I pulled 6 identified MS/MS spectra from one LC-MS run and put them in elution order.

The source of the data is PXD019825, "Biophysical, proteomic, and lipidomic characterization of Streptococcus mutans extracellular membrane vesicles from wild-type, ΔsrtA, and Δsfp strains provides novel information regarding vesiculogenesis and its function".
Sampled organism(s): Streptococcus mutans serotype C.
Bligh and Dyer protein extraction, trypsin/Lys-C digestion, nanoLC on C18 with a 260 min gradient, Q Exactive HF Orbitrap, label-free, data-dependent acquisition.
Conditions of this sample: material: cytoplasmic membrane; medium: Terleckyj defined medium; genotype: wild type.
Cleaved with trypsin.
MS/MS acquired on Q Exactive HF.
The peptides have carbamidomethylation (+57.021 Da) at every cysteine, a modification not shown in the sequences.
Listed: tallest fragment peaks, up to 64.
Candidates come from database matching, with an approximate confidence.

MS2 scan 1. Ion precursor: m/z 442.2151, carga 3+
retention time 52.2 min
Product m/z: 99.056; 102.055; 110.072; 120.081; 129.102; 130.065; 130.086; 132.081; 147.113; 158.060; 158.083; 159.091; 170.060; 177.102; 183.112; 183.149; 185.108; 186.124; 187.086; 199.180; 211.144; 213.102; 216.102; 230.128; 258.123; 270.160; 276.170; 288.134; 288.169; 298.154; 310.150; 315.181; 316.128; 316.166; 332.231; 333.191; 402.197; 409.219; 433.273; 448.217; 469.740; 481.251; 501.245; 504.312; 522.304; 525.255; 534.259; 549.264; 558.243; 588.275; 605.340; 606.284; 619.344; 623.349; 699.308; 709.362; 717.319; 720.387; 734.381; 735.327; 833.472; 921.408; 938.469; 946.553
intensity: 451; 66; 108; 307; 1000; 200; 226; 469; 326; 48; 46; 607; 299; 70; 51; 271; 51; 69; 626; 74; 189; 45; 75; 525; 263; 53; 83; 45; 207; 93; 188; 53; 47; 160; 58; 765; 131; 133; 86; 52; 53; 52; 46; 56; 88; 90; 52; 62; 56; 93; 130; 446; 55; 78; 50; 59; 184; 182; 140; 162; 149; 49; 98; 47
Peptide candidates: {"AWEGFKGTDWK": "99%"}
Modifications: none
Backbone bonds with an ion: 8 of 10
Observed mass: 1323.623 Da
Ions assigned: immonium E = 102.06, immonium F = 120.08, y1-H2O = 129.10, y1-NH3 = 130.09, y1 = 147.11, immonium W = 159.09, y3-NH3²⁺ = 216.10, a2 = 230.13, b2 = 258.12, y2-H2O = 315.18, y2-NH3 = 316.17, y2 = 333.19, int(KGTD) = 402.20, y3 = 448.22, y8²⁺ = 469.74, y9-H2O²⁺ = 525.26, y9²⁺ = 534.26, y4 = 549.26, y5-H2O = 588.28, y5 = 606.28, y6 = 734.38, y8 = 938.47
Probable co-eluting peptide: TAHVITVPLITDATGKK (4+), giving b3 = 310.15, y3 = 332.23, b4 = 409.22, y4 = 433.27, y5 = 504.31, b5 = 522.30, b6 = 623.35, y7 = 720.39, y8 = 833.47, y9 = 946.55

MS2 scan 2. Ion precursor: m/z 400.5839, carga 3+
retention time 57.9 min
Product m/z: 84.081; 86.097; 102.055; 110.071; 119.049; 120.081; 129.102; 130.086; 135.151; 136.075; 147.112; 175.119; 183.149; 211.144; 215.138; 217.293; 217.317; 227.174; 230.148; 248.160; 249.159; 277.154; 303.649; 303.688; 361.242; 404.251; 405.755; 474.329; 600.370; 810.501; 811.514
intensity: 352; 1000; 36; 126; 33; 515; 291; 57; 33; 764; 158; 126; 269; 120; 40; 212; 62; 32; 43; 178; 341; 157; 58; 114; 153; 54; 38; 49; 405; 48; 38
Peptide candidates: {"LYLPLPVKEK": "99%"}
Modifications: none
Backbone bonds with an ion: 5 of 9
Observed mass: 1198.730 Da
Ions assigned: immonium K-NH3 = 84.08, immonium L/I = 86.10, immonium E = 102.06, y1-H2O = 129.10, y1-NH3 = 130.09, immonium Y = 136.08, y1 = 147.11, int(LP-CO) = 183.15, int(LP) = 211.14, a2 = 249.16, b2 = 277.15, y3 = 404.25, y7²⁺ = 405.76, b5 = 600.37, y7 = 810.50

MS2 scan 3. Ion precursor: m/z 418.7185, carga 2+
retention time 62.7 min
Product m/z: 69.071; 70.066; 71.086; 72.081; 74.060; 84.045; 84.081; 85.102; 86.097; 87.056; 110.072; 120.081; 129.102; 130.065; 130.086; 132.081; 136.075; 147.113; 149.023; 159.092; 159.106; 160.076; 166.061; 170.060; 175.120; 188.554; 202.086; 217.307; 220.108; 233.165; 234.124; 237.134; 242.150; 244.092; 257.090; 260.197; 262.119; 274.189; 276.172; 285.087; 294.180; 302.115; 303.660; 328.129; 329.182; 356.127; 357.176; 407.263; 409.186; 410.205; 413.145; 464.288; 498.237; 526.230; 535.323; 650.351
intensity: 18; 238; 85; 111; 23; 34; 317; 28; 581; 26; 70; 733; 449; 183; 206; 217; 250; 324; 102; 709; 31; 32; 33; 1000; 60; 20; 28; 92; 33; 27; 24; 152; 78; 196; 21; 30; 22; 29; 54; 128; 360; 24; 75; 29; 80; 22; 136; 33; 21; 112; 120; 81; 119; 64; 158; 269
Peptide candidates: {"WDAGLFK": "99%"}
Modifications: none
Backbone bonds with an ion: 6 of 6
Observed mass: 835.422 Da
Ions assigned: immonium K-NH3 = 84.08, immonium L/I = 86.10, immonium F = 120.08, y1-H2O = 129.10, y1-NH3 = 130.09, y1 = 147.11, immonium W = 159.09, int(AGL) = 242.15, int(DAG) = 244.09, y2-H2O = 276.17, y2 = 294.18, b2 = 302.12, int(DAGL) = 357.18, y3 = 407.26, prec-NH3²⁺ = 410.21, y4 = 464.29, y5 = 535.32, y6 = 650.35

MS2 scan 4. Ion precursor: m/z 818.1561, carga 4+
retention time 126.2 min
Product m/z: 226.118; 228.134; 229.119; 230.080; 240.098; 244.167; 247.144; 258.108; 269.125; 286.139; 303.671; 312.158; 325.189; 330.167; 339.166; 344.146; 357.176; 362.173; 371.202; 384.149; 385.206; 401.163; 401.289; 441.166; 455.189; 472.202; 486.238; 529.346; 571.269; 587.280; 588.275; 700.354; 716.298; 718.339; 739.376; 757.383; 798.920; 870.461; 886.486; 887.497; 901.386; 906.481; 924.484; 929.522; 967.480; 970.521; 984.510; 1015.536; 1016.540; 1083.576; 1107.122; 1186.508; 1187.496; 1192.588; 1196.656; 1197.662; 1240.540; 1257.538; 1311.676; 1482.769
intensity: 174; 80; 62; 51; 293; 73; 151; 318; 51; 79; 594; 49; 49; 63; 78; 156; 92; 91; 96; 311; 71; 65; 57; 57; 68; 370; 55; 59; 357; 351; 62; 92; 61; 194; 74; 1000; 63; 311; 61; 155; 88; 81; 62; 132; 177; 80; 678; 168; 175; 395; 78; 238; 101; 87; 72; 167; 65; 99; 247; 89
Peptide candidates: {"DVEQVFVAPGNDGMTLDGLDLVNIGISEHSK": "90%"}
Modifications: none
Backbone bonds with an ion: 14 of 30
Observed mass: 3268.595 Da
Ions assigned: int(APG) = 226.12, int(QV) = 228.13, int(VE) = 229.12, int(EQ-H2O) = 240.10, int(VF) = 247.14, int(EQ) = 258.11, int(PGN) = 269.13, int(LDG) = 286.14, int(TLD) = 330.17, int(VEQ-H2O) = 339.17, b3 = 344.15, int(VEQ) = 357.18, y3 = 371.20, int(PGND) = 384.15, int(DGLD) = 401.16, b4 = 472.20, b5 = 571.27, y5 = 587.28, y6 = 700.35, b6 = 718.34, y7-H2O = 739.38, y7 = 757.38, y15²⁺ = 798.92, y8 = 870.46, b9-H2O = 967.48, y9 = 984.51, y10 = 1083.58, y11 = 1196.66, y12 = 1311.68

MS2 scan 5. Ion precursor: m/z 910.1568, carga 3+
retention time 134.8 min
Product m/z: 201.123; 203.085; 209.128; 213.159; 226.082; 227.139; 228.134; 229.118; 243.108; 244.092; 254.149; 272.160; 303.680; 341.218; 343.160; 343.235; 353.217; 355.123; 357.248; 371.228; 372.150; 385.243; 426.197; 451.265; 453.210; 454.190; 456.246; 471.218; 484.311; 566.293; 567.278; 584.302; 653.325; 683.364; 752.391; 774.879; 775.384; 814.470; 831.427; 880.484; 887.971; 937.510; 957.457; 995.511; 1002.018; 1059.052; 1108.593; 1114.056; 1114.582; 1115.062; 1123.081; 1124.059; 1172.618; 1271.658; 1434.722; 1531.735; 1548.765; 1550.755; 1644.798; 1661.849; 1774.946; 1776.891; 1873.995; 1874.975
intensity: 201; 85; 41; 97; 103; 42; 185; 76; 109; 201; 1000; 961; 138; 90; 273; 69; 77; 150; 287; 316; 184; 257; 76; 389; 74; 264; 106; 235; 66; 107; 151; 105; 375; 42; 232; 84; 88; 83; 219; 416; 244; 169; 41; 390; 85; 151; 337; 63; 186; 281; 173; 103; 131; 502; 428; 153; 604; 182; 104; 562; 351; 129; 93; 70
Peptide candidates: {"ISALVQNEVILNYYIDKVSDLYR": "99%"}
Modifications: none
Backbone bonds with an ion: 19 of 22
Observed mass: 2727.449 Da
Ions assigned: b2 = 201.12, int(LV) = 213.16, int(NE-H2O) = 226.08, int(VQ) = 228.13, int(EV) = 229.12, int(QN) = 243.11, int(NE) = 244.09, b3-H2O = 254.15, b3 = 272.16, int(LVQ) = 341.22, int(NEV) = 343.16, a4 = 357.25, int(SALV) = 371.23, int(QNE) = 372.15, b4 = 385.24, y3 = 451.27, int(NEVI) = 456.25, int(VQNE) = 471.22, b5 = 484.31, y4 = 566.29, y5 = 653.33, y6 = 752.39, y12²⁺ = 774.88, y12²⁺ isotope = 775.38, y13²⁺ = 831.43, y7 = 880.48, y14²⁺ = 887.97, y15²⁺ = 937.51, y8 = 995.51, y16²⁺ = 1002.02, y17²⁺ = 1059.05, y9 = 1108.59, y18²⁺ = 1123.08, y19²⁺ = 1172.62, y10 = 1271.66, y11 = 1434.72, y12-NH3 = 1531.74, y12 = 1548.77, y13 = 1661.85, y14 = 1774.95, y15 = 1874.00

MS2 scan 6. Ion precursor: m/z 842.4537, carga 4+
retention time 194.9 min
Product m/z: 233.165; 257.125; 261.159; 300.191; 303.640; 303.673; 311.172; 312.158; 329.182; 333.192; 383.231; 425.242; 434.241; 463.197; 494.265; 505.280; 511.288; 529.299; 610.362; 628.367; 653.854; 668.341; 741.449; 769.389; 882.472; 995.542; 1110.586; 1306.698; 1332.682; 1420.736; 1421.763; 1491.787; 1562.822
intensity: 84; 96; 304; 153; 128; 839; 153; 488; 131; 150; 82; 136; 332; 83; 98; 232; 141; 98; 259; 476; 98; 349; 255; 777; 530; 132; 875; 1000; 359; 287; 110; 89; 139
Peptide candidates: {"SIVTQVIESGFNGIFLVAANPVDILTYATWK": "99%"}
Modifications: none
Backbone bonds with an ion: 16 of 30
Observed mass: 3365.786 Da
Ions assigned: int(IF-CO) = 233.17, int(AAN) = 257.13, int(IF) = 261.16, b3 = 300.19, int(NPV) = 311.17, int(PVD) = 312.16, int(VTQ) = 329.18, y2 = 333.19, b4-H2O = 383.23, int(PVDI) = 425.24, y3 = 434.24, y4 = 505.28, b5-H2O = 511.29, b5 = 529.30, b6-H2O = 610.36, b6 = 628.37, y11²⁺ = 653.85, y5 = 668.34, b7 = 741.45, y6 = 769.39, y7 = 882.47, y9 = 1110.59, y11 = 1306.70, b13 = 1332.68, y12 = 1420.74, y13 = 1491.79, y14 = 1562.82